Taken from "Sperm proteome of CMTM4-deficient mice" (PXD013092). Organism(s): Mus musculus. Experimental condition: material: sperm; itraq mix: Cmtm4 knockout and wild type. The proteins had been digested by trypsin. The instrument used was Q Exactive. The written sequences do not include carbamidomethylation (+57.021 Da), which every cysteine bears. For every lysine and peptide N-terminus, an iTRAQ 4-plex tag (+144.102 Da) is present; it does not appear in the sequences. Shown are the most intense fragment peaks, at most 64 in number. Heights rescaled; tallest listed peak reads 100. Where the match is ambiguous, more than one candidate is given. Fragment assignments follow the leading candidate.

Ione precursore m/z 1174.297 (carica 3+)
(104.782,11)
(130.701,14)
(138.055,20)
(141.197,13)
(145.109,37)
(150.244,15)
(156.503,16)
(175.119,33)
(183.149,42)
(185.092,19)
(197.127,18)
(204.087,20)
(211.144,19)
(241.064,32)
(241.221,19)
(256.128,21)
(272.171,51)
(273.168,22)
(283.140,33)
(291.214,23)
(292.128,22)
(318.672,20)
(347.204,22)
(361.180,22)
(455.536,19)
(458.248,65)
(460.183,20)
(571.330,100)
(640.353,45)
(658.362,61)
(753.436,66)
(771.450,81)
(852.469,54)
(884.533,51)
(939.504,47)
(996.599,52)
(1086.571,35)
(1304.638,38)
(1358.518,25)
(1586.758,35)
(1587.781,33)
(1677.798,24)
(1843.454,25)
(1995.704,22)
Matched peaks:
571.33	b4
771.45	b6
753.44	b6-18
458.25	b3
658.36	b5
852.47	y8
884.53	b7
272.17	y2
939.50	y9
640.35	b5-18
183.15	internal PL-28
1304.64	y12
145.11	intact tag
1086.57	y10
1586.76	y15
175.12	y1
283.14	internal PGQ
273.17	b1
256.13	internal SPA
185.09	internal SP
211.14	internal PL
197.13	internal PV
Top hit: QANISLLQSPLVGATTPVPGQSMFSPANIGQPR
Match confidence: probable, 90%
Modified residues: only the fixed ones | Molecular formula: C152[13C]3H254N43[15N]O47S | Monoisotopic mass: 3519.8630 Da | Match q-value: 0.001 | Taxon: Mus musculus